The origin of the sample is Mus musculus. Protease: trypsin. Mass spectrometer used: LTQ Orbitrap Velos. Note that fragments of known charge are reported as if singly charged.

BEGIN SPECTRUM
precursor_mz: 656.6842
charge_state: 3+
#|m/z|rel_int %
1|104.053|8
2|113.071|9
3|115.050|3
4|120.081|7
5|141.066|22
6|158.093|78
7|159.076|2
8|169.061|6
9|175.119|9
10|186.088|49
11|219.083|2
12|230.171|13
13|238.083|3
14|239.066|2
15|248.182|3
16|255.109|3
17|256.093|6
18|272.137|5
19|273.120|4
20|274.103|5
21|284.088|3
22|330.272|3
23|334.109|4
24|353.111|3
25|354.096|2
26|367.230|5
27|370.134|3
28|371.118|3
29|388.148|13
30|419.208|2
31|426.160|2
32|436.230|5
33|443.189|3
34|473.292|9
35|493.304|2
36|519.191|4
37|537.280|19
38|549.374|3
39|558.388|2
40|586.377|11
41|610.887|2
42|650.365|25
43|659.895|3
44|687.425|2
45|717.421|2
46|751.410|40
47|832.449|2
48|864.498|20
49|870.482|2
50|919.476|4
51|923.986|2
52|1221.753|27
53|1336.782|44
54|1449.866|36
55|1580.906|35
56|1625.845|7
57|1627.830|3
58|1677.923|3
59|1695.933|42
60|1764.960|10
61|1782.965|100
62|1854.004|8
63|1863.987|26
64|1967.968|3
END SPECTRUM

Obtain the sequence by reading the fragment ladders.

The neutral mass is 1967.031 Da for the 3+ precursor at m/z 656.6842.

The y ladder begins at 19.018 (water plus a proton) and is read from the C-terminus:
y1 175.119: +156.101 = R
y3 436.230: +261.111 = perhaps F + N (order unknown)
y4 537.280: +101.050 = T
y5 650.365: +113.085 = L/I
y6 751.410: +101.045 = T
y7 864.498: +113.088 = L/I
y8 1221.753: +357.255 = K(+229.16)
y9 1336.782: +115.029 = D
y10 1449.866: +113.084 = L/I
y11 1580.906: +131.040 = M
y12 1695.933: +115.027 = D
y13 1782.965: +87.032 = S
y14 1854.004: +71.039 = A
Between the last y ion and the whole peptide (MH+): 114.03 = N

b ions: N-terminus first, starting mass one proton (1.007):
b2 186.088: +185.081 = perhaps A + N, or G + Q (order unknown)
b3 273.120: +87.032 = S
b4 388.148: +115.028 = D
b5 519.191: +131.043 = M

Sequence with mass gaps: NASDMLDK(tmt)LTLT<gap 261.111>R. I and L are not distinguished.

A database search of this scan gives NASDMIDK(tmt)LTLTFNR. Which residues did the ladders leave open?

The gap of 261.111 is FN, calculated 261.111.
Calculated mass 1967.035 Da; observed 1967.031 Da.

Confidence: 99%
Peak annotations: 104.053 [imm(M)] | 120.081 [imm(F)] | 141.066 [internal AS-18] | 158.093 [a2] | 159.076 [internal AS] | 169.061 [b2-17] | 175.119 [y1] | 186.088 [b2] | 230.171 [intact tag] | 255.109 [b3-18] | 256.093 [b3-17] | 272.137 [y2-17] | 273.120 [b3] | 274.103 [internal ASD] | 334.109 [internal SDM] | 370.134 [b4-18] | 371.118 [b4-17] | 388.148 [b4] | 419.208 [y3-17] | 436.230 [y3] | 473.292 [internal DK(tmt)] | 519.191 [b5] | 537.280 [y4] | 586.377 [internal IDK(tmt)] | 650.365 [y5] | 659.895 [y9-18^2] | 687.425 [internal DK(tmt)LT] | 717.421 [internal MIDK(tmt)] | 751.410 [y6] | 864.498 [y7] | 1221.753 [y8] | 1336.782 [y9] | 1449.866 [y10] | 1580.906 [y11] | 1677.923 [y12-18] | 1695.933 [y12] | 1764.960 [y13-18] | 1782.965 [y13] | 1854.004 [y14]